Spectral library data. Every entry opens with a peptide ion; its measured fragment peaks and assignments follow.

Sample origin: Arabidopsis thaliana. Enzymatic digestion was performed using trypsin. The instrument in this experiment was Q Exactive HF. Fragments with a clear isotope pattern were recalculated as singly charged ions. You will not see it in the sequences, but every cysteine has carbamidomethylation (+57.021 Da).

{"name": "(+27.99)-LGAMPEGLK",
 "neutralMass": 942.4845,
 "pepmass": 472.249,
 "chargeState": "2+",
 "productMz": [70.07,72.08,84.08,86.10,102.06,104.05,114.09,120.08,129.10,130.09,136.08,142.09,147.11,173.13,175.09,175.12,185.16,199.11,201.12,227.10,229.02,242.15,252.13,255.14,260.20,264.99,270.14,284.12,317.22,337.68,369.21,397.21,446.26,543.31,656.34,674.35,745.39,925.48,1125.50,1239.58],
 "ab": [102,140,77,446,45,171,52,154,128,92,45,81,153,96,52,50,38,448,37,40,74,300,54,47,40,40,762,81,155,72,73,88,45,999,39,407,37,275,68,38],
 "ion": ["P immonium","","K-NH3 immonium","L/I immonium","E immonium","M immonium","a1","","y1-H2O","y1-NH3","","b1","y1","","","","","b2","","internal PE","","a3","b3-H2O","","y2","","b3","internal PEG","y3","y6^2","","internal PEGL","y4","y5","y6-H2O","y6","y7","","",""]}
Estimated probability: 0.90